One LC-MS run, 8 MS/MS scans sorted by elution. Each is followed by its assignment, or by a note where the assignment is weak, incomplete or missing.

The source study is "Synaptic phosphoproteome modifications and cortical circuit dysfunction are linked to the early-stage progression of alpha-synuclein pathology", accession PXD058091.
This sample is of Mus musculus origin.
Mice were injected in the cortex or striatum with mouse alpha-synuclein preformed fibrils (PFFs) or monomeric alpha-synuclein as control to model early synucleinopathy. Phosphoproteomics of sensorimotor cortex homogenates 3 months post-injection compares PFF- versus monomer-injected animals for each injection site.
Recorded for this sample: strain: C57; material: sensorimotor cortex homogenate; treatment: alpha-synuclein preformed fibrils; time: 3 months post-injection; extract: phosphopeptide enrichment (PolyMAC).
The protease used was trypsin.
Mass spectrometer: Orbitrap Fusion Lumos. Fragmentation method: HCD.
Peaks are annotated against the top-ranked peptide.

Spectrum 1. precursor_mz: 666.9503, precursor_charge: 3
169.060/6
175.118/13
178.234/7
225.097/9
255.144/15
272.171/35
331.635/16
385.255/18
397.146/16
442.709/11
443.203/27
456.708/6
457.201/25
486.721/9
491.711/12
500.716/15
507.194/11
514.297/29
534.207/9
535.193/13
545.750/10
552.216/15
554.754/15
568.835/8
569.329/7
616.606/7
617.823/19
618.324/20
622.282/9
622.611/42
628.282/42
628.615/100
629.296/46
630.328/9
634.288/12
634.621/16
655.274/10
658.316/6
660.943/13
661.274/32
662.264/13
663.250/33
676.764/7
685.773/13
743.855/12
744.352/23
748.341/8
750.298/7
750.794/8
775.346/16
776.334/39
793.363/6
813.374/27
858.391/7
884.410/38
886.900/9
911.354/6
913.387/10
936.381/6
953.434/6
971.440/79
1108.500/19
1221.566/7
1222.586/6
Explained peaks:
175.118: y1
272.171: y2
385.255: y3
514.297: y4
744.352: y6
911.354: y7
552.216: b6
793.363: b8
255.144: y2-NH3
813.374: y7-H3PO4
884.410: y8-H3PO4
442.709: y8-H3PO4++
971.440: y9-H3PO4
1108.500: y10-H3PO4
554.754: y10-H3PO4++
1221.566: y11-H3PO4
743.855: y13-H3PO4++
858.391: y16-H3PO4++
886.900: y17-H3PO4++
169.060: b2-NH3
225.097: b3-H2O
397.146: b5-H2O
534.207: b6-H2O
535.193: b6-NH3
662.264: b7-H2O
663.250: b7-NH3
331.635: b7-H2O++
775.346: b8-H2O
776.334: b8-NH3
913.387: b9-NH3
456.708: b9-H2O++
457.201: b9-NH3++
500.716: b10-NH3++
676.764: b13-H2O++
634.288: parent-H3PO4+++
660.943: parent-H2O+++
661.274: parent-NH3+++
634.621: parent-H3PO4+++ 13C
Top candidate: QGGGDHQIHSAS(+79.97)DDEIPR
Assignment confidence: 99%
Calculated monoisotopic mass: 1997.8229 Da
Error: +3.1 ppm
Residues whose order the peaks leave open: Q1-H6, Q7-I8, H9-A11

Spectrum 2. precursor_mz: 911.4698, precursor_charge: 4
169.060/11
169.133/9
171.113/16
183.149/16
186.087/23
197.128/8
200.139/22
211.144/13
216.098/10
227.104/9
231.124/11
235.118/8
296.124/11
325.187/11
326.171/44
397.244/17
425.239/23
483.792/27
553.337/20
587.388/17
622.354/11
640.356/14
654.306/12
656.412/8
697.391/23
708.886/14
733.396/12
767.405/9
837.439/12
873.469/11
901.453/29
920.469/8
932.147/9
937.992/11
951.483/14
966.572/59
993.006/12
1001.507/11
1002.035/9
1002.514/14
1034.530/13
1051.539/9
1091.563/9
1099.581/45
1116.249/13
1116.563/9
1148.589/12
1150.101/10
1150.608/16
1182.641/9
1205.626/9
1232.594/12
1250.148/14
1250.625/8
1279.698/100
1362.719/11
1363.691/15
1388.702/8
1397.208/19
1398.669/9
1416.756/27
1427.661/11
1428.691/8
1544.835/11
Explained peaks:
697.391: y6
966.572: y8
483.792: y8++
1182.641: y10
1279.698: y11
640.356: y11++
1416.756: y12
708.886: y12++
1544.835: y13
1001.507: y17++
1099.581: y19++
733.396: y19+++
1150.101: y20++
1362.719: y24++
1116.249: y29+++
1148.589: y30+++
200.139: b2
993.006: y17-NH3++
1205.626: y21-NH3++
1397.208: y25-H3PO4++
197.128: b4-NH3++
901.453: b8-H2O
1428.691: b13-NH3
183.149: internal PL-CO
211.144: internal PL
227.104: internal PE
235.118: internal HP
325.187: internal PVQ
326.171: internal PLD
425.239: internal PLDV
553.337: internal PLDVK
654.306: internal PVQEEA
1150.608: y20++ 13C
Top candidate: AKPLDVKS(+79.97)PEAQTPVQEEAKHPTDIRPPEQVK
Assignment confidence: 85%
Calculated monoisotopic mass: 3641.8454 Da
Error: +1.3 ppm
Protein match: Neurofilament heavy polypeptide (Nefh, P19246)
Location: 827-858
Organism: Mus musculus
Residues whose order the peaks leave open: A1-K2, L4-S8, P9-Q12, P14-V15, Q16-A19, T23-D24, I25-R26, P27-K32

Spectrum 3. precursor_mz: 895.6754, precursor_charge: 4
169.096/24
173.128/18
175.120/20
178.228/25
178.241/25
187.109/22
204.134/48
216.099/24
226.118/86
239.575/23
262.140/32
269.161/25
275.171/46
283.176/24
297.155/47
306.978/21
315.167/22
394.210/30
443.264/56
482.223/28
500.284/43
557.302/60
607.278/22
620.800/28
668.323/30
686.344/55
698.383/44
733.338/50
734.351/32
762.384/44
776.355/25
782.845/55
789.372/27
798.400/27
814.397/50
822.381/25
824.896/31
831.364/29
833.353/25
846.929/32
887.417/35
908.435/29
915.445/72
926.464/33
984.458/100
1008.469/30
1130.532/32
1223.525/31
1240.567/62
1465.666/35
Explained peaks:
204.134: y2
275.171: y3
443.264: y5
500.284: y6
557.302: y7
686.344: y8
915.445: y10
1130.532: y12
762.384: y16++
226.118: b3
297.155: b4
814.397: b8
1008.469: b27+++
187.109: y2-NH3
1240.567: y13-H2O
620.800: y13-H2O++
269.161: a4
169.096: internal PA
216.099: internal QS
394.210: internal PPAQ
Top candidate: AGPAWMVTRS(+79.97)EGHEEKPLPPAQSQTQEGGPAAGK
Assignment confidence: 55%
Also possible: AGPAWMVT(+79.97)RSEGHEEKPLPPAQSQTQEGGPAAGK, 30%
Protein match: Microtubule-associated protein 6 (Map6, Q7TSJ2)
Location: 285-318
Organism: Mus musculus

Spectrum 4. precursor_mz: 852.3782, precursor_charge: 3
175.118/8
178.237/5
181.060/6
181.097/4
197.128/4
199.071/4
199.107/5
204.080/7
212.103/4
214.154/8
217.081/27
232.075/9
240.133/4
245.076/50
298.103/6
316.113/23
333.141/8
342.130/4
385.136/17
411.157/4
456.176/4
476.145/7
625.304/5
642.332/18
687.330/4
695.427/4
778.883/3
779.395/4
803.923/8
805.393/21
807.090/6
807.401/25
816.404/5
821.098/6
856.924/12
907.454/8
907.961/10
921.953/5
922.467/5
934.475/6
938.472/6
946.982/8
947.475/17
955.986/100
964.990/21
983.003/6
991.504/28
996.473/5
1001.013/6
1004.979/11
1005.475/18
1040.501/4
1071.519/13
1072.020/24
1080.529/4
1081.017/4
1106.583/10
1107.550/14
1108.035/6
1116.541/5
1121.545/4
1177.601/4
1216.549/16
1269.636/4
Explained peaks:
175.118: y1
642.332: y5
805.393: y6
1004.979: y17++
1040.501: y18++
245.076: b2
316.113: b3
476.145: b4
625.304: y5-NH3
1216.549: y10-H3PO4
778.883: y13-H3PO4++
807.401: y14-H3PO4++
856.924: y15-H3PO4++
907.454: y16-H3PO4++
955.986: y17-H3PO4++
996.473: y17-NH3++
991.504: y18-H3PO4++
1071.519: y19-H3PO4++
298.103: b3-H2O
217.081: a2
181.097: internal PT-H2O
199.107: internal PT
204.080: internal AC(+57.02)-CO
232.075: internal AC(+57.02)
907.961: y16-H3PO4++ 13C
1005.475: y17++ 13C
1072.020: y19-H3PO4++ 13C
Top candidate: DEAC(+57.02)APTVGALRPC(+57.02)AT(+79.97)YPQQNR
Assignment confidence: 99%
Calculated monoisotopic mass: 2554.1094 Da
Error: +1.3 ppm
Protein match: OTU domain-containing protein 7A (Otud7a, Q8R554)
Location: 789-810
Organism: Mus musculus
Residues whose order the peaks leave open: D1-E2, P6-T16, P18-N21

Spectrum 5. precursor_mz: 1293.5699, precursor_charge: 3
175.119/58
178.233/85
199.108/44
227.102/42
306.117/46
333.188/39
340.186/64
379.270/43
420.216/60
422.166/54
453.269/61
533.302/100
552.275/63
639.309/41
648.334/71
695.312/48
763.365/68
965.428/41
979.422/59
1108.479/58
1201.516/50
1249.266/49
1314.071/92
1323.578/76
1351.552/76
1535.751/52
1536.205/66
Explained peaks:
175.119: y1
333.188: y3
420.216: y4
533.302: y5
648.334: y6
763.365: y7
979.422: y9
1108.479: y10
1351.552: y12
1314.071: y25-H3PO4++
199.108: internal PT
227.102: internal PE
340.186: internal PEL
453.269: internal PELL
552.275: internal PPDNK
Top candidate: SNGPTPELLASSPPDNKS(+79.97)PDEATAADQESEDDLSASR
Assignment confidence: 60%
Also possible: SNGPTPELLASSPPDNKSPDEAT(+79.97)AADQESEDDLSASR, 15%; SNGPTPELLASS(+79.97)PPDNKSPDEATAADQESEDDLSASR, 5%

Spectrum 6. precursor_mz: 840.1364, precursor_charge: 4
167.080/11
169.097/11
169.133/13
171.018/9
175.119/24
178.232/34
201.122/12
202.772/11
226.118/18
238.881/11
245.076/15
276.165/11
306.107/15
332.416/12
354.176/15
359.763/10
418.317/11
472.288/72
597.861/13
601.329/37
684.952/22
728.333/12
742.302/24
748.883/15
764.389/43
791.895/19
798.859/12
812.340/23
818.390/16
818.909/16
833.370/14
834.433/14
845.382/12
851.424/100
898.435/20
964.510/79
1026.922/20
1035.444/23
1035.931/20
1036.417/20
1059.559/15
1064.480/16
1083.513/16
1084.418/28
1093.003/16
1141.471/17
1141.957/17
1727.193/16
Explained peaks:
175.119: y1
276.165: y2
472.288: y4
601.329: y5
764.389: y6
851.424: y7
964.510: y8
1026.922: b17++
684.952: b17+++
1084.418: b18++
226.118: b2-NH3
354.176: b3-H2O
1035.444: b18-H3PO4++
201.122: internal LS
245.076: internal ED
Top candidate: NKEQS(+79.97)EQETSDPERGQEDLILSYEPVTR
Assignment confidence: 45%
Also possible: NKEQSEQETS(+79.97)DPERGQEDLILSYEPVTR, 30%; NKEQSEQET(+79.97)SDPERGQEDLILSYEPVTR, 15%
Protein match: Discs large MAGUK scaffold protein 2 (Dlg2, E9Q2L2)
Location: 647-674
Organism: Mus musculus

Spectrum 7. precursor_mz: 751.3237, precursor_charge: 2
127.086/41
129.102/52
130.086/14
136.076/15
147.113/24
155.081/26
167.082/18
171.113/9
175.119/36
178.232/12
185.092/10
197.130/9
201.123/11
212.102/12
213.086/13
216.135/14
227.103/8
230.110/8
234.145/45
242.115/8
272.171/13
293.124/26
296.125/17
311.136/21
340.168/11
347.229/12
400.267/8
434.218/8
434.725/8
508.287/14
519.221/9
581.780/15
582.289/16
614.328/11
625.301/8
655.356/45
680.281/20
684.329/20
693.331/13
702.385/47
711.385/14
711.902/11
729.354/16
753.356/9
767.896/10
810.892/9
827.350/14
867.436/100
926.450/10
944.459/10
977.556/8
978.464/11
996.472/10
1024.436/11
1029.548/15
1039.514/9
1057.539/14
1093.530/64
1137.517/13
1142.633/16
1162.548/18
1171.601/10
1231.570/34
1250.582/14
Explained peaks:
175.119: y1
508.287: y4
655.356: y5
867.436: y7
434.218: y7++
996.472: y8
1093.530: y9
155.081: b2
242.115: b3
753.356: y6-NH3
978.464: y8-H2O
1162.548: y10-H3PO4
581.780: y10-H3PO4++
625.301: y11-H3PO4++
311.136: b4-H3PO4
127.086: a2
Top candidate: GPSS(+79.97)PEPDFSVFR
Assignment confidence: 99%
Calculated monoisotopic mass: 1500.6286 Da
Error: +2.8 ppm
Protein match: Cadherin-22 (Cdh22, Q9WTP5)
Location: 721-733
Organism: Mus musculus
Residues whose order the peaks leave open: G1-P2, P7-D8, S10-F12

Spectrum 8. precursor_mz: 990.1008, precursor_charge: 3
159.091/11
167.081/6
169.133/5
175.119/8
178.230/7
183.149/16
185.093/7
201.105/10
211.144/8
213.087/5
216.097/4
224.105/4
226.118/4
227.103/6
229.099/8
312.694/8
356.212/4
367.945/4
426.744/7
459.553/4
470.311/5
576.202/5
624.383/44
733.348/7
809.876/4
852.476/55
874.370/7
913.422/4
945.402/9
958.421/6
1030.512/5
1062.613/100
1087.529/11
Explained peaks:
175.119: y1
470.311: y4
624.383: y6
312.694: y6++
852.476: y8
426.744: y8++
1062.613: y10
183.149: internal PL-CO
201.105: internal PM-CO
211.144: internal PL
229.099: internal PM
159.091: imm W
Top candidate: GSWDS(+79.97)QQDGSGYESDGAVPLPMPGPVVR
Assignment confidence: 15%
Also possible: GS(+79.97)WDSQQDGSGYESDGAVPLPMPGPVVR, 15%; GSWDSQQDGSGYES(+79.97)DGAVPLPMPGPVVR, 10%; GSWDSQQDGSGY(+79.97)ESDGAVPLPMPGPVVR, 10%